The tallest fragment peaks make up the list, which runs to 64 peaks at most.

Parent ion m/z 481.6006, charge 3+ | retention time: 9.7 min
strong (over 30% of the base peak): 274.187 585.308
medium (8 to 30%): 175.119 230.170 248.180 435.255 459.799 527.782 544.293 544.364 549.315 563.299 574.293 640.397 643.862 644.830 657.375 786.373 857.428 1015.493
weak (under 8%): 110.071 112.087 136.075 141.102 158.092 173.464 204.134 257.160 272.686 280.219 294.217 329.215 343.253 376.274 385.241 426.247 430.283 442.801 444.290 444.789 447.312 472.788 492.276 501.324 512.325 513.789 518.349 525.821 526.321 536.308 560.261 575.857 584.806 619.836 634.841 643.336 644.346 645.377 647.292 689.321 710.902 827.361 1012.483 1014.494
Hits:
* (+229.16)-LSARPDNADVR, 99%
Backbone bonds with an ion: 9 of 10
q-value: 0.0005
From protein: tRNA uridine 5-carboxymethylaminomethyl modification enzyme C-terminal subdomain domain-containing protein (CTHT_0023580, G0S501)
Position in protein: 485-495
Organism: Chaetomium thermophilum
Measured neutral mass: 1441.780 Da
Order not shown by the fragments: A8-D9
Marked peaks: 112.09 [immonium R-NH3], 158.09 [y1-NH3], 175.12 [y1], 230.17 [whole tag], 257.16 [y2-NH3], 274.19 [y2], 329.22 [b4²⁺], 343.25 [b1], 426.25 [b6-H2O²⁺], 430.28 [b2], 435.26 [b6²⁺], 492.28 [b7²⁺], 501.32 [b3], 574.29 [y5], 585.31 [b9²⁺], 634.84 [b10²⁺], 640.40 [b4-NH3], 689.32 [y6], 786.37 [y7]

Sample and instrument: The biological material was derived from Thermochaetoides thermophila. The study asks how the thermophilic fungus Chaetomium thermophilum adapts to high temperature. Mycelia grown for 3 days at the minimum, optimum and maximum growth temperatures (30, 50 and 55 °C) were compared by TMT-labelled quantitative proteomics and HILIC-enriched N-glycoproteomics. Recorded for this sample: strain: CGMCC 3.17990; material: mycelium; medium: CCM medium; time: 3 days growth; temperature: 30, 50 and 55 °C mixed in one TMT set; fraction: 18. The digest was prepared with trypsin. Acquisition: HCD on Q Exactive Plus.